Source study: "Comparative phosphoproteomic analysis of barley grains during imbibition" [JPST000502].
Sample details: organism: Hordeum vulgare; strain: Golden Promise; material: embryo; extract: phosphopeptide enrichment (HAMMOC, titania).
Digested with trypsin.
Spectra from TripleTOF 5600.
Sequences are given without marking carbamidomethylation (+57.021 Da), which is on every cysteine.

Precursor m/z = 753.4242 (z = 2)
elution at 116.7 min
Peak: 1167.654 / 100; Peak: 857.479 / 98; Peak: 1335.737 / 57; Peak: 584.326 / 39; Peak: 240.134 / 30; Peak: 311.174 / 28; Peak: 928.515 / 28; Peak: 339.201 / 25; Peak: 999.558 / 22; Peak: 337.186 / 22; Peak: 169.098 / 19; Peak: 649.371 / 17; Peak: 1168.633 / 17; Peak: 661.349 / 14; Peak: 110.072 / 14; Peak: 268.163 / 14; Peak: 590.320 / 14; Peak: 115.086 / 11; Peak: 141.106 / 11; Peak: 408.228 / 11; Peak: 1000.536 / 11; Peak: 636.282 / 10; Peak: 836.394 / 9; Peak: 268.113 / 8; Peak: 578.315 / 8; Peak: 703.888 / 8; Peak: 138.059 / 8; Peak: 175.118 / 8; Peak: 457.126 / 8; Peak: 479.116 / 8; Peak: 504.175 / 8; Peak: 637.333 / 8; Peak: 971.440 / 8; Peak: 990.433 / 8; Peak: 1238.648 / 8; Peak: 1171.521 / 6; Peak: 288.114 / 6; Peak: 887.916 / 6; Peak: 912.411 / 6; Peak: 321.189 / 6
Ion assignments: 169.098 int. AP, 175.118 y1, 240.134 int. APA, 268.163 b3, 321.189 b4-H2O, 337.186 int. APAP, 339.201 b4, 584.326 y13++, 590.320 y6, 649.371 b8, 703.888 y16++, 857.479 y9, 928.515 y10, 999.558 y11, 1167.654 y13, 1335.737 y15
Proposed peptide: VAPAPAAAPVAAASSVR (99%)
Elemental formula: C66H112N20O20
Monoisotopic mass: 1504.8362 Da
Error: -1.5 ppm
Share of listed intensity explained: 68%
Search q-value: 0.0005
Stretches of unproven order: P5-A6, P9-A11, A12-V16